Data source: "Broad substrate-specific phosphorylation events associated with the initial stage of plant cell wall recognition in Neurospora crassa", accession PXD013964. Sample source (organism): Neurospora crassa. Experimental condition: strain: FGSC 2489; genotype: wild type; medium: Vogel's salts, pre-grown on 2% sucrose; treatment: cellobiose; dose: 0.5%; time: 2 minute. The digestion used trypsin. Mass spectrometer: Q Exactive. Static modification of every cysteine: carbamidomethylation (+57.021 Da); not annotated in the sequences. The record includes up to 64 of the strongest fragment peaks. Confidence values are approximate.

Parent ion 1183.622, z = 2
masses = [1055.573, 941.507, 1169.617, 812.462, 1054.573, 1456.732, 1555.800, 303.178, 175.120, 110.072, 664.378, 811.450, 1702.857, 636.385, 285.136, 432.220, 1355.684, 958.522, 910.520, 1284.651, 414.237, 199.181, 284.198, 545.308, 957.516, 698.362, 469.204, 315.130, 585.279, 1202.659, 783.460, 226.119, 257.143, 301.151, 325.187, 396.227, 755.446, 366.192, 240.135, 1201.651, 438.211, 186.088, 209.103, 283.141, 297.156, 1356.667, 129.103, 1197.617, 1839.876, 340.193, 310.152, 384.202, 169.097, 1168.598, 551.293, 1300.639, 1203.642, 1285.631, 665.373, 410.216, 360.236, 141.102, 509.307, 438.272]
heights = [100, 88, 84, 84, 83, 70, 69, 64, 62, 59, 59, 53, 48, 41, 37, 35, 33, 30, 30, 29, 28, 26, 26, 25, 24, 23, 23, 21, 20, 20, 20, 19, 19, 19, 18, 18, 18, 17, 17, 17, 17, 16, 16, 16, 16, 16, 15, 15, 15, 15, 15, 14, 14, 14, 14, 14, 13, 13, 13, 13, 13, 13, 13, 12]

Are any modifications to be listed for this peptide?
None to report.

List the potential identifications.
IIGATAHFVTADLDEGPIIEQR
Estimated confidence: secure, 99%
Runners-up: none close

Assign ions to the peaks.
m/z 110.072: immonium H
m/z 175.120: y1
m/z 199.181: a2
m/z 209.103: int(AH)
m/z 284.198: b3
m/z 285.136: int(HF)
m/z 301.151: int(GATA)
m/z 303.178: y2
m/z 310.152: int(TAH)
m/z 384.202: int(HFV)
m/z 432.220: y3
m/z 438.272: b5-18
m/z 509.307: b6-18
m/z 545.308: y4
m/z 636.385: a7
m/z 664.378: b7
m/z 755.446: y6
m/z 811.450: b8
m/z 812.462: y7
m/z 910.520: b9
m/z 941.507: y8
m/z 1169.617: y10
m/z 1197.617: b12
m/z 1284.651: y11
m/z 1355.684: y12
m/z 1456.732: y13
m/z 1555.800: y14
m/z 1702.857: y15

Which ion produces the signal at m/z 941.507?
Assignment for m/z 941.507: y8, i.e. the last 8 residues (EGPIIEQR), charge 1+.

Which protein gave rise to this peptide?
Formyltetrahydrofolate deformylase (NCU09911, Q7S145), residues 218 to 239.

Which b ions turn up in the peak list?
b3, b7, b8, b9 and b12.

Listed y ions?
y1, y2, y3, y4, y6, y7, y8, y10, y11, y12, y13, y14 and y15.